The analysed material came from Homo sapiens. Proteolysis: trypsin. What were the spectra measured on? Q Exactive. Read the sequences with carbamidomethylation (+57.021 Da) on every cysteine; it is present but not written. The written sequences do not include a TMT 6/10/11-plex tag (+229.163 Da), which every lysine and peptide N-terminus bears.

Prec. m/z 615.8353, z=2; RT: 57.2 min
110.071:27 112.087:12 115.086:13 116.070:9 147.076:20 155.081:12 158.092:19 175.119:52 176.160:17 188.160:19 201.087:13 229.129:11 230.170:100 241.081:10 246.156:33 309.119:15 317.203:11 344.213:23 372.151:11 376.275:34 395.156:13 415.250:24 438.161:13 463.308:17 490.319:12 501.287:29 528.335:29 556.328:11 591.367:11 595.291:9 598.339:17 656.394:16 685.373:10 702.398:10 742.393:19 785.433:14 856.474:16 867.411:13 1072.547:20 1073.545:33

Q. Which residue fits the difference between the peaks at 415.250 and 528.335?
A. The observed gap, 113.085, agrees with the residue mass of leucine or isoleucine (L/I), 113.084.

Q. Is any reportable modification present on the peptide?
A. No, nothing to report.

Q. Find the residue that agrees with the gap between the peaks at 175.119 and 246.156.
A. The observed gap, 71.037, agrees with the residue mass of alanine (A), 71.037.

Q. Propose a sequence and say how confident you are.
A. NALQEAEAR (high)

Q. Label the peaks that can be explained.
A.
ion	m/z
R-NH3 immonium	112.087
y1-NH3	158.092
y1	175.119
y2-NH3	229.129
tag ion	230.170
y2	246.156
b1	344.213
b2	415.250
b3	528.335
b4	656.394
b5	785.433
b6	856.474

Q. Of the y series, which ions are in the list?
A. y1 and y2.

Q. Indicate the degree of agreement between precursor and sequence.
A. The deviation from the calculated m/z of 615.8356 is -0.5 ppm.

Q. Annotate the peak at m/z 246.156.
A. The peak at m/z 246.156 is assigned to y2, which represents the last 2 residues (AR), charge 1+.